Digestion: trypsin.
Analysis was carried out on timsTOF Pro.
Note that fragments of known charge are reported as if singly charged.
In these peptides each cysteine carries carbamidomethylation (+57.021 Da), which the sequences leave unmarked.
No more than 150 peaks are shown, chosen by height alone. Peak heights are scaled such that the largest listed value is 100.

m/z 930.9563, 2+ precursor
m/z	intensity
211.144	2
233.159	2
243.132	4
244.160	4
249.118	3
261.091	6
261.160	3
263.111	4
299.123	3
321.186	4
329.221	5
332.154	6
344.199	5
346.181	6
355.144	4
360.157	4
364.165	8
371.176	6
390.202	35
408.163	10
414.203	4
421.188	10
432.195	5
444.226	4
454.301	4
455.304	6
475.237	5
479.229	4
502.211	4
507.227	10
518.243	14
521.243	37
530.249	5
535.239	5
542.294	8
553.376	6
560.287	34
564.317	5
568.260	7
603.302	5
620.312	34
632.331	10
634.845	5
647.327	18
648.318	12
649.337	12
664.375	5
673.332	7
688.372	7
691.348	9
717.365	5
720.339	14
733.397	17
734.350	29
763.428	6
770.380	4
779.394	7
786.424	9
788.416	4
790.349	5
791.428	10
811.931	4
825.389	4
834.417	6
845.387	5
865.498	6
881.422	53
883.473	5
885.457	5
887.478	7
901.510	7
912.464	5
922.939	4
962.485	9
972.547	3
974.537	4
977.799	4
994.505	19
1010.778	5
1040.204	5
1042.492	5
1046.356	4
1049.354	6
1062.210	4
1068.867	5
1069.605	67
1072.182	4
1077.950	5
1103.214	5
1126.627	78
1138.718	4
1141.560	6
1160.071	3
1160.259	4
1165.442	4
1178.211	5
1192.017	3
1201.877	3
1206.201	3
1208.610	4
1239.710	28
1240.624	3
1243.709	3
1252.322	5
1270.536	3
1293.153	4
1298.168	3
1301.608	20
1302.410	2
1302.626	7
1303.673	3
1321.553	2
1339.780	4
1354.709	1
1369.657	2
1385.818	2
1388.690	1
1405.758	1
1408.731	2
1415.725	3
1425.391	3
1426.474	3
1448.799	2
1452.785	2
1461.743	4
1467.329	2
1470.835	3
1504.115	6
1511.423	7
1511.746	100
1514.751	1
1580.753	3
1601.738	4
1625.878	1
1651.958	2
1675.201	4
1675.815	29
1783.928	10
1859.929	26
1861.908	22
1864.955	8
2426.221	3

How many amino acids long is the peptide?
Its length is 16 residues.

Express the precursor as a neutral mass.
Using (m/z − 1.00728) × 2, the mass is 1859.898 Da.

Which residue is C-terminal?
K, lysine.

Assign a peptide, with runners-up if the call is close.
{"VSYPLCFIFSSPVGCK": 0.99}

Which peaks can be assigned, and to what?
364.17 y3, 371.18 int(PLC), 518.24 int(PLCF), 542.29 b5-18, 560.29 y5, 568.26 int(CFIF), 647.33 y6, 720.34 b6, 734.35 y7, 881.42 y8, 962.49 b8-18, 994.51 y9, 1141.56 y10, 1301.61 b11, 1511.75 y13

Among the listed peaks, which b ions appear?
b6 and b11.

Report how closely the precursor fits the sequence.
The m/z should be 930.9548 in theory, so the error is +1.6 ppm.

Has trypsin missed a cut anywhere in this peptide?
None were missed.